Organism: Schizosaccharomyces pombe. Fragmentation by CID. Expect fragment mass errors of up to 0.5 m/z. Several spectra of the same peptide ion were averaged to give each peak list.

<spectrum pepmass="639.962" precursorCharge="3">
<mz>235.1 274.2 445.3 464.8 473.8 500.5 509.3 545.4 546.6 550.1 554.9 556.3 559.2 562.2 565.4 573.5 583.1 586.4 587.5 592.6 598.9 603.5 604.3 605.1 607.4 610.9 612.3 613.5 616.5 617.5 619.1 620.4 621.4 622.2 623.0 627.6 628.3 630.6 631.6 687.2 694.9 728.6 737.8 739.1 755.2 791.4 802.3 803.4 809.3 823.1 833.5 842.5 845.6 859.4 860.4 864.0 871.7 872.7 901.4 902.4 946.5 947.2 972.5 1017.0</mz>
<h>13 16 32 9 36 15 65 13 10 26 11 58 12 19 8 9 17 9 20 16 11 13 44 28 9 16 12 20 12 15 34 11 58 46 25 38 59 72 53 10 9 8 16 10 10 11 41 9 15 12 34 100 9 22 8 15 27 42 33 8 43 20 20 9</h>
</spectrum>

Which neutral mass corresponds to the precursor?
1916.864 Da, which is the difference m/z − 1.00728 multiplied by 3.

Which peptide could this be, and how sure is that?
FSPSGYYVASGDNQGNVR - secure, 99%

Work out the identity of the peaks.
235.1 = b2 | 274.2 = y2 | 445.3 = y4 | 473.8 = y9^2+ | 509.3 = y10^2+ | 556.3 = y5-17 | 607.4 = b12-18^2+ | 616.5 = b12^2+ | 737.8 = b14^2+ | 802.3 = b7 or y7 | 823.1 = b16^2+ | 842.5 = y16^2+ | 859.4 = y8 | 860.4 = y8 isotope | 872.7 = b17^2+ | 901.4 = b8 | 902.4 = b8 isotope | 946.5 = y9 | 972.5 = b9